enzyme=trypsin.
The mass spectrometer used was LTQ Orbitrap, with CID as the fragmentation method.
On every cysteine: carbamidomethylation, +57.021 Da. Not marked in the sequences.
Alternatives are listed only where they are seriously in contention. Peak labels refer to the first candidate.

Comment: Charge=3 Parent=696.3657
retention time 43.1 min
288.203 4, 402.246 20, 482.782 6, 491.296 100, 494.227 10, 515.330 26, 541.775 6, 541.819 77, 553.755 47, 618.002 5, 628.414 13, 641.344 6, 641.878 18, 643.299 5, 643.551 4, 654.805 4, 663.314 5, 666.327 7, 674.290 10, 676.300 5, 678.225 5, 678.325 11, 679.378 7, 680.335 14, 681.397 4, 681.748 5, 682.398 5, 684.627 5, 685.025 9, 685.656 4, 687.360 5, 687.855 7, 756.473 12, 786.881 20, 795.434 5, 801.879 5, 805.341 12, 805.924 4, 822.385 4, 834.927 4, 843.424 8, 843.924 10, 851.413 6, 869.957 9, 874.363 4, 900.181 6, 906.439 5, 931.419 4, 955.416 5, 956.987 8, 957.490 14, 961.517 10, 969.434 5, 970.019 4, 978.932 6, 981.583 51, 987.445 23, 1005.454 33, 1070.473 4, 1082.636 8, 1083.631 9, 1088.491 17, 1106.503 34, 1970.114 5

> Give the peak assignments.
288.203 [y(2) +IR]; 402.246 [y(3) +N]; 515.330 [y(4) +I]; 628.414 [y(5) +L]; 756.473 [y(6) +Q]; 981.583 [y(8) +PQ]; 491.296 [y(8)++]; 1082.636 [y(9) +T]; 541.819 [y(9)++]; 641.878 [y(11)++ +SI]; 676.300 [b(6)]; 805.341 [b(7) +E]; 1005.454 [b(9) +SI]; 1106.503 [b(10) +T]; 482.782 [y(8)-NH3++]; 805.924 [y(14)-NH3++]; 869.957 [y(15)-NH3++]; 970.019 [y(17)-NH3++]; 874.363 [b(8)-H2O]; 987.445 [b(9)-H2O]; 1088.491 [b(10)-H2O]; 1083.631 [y(9) M+1]

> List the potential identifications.
MSIQDTESITPQQLINIR
Confidence: high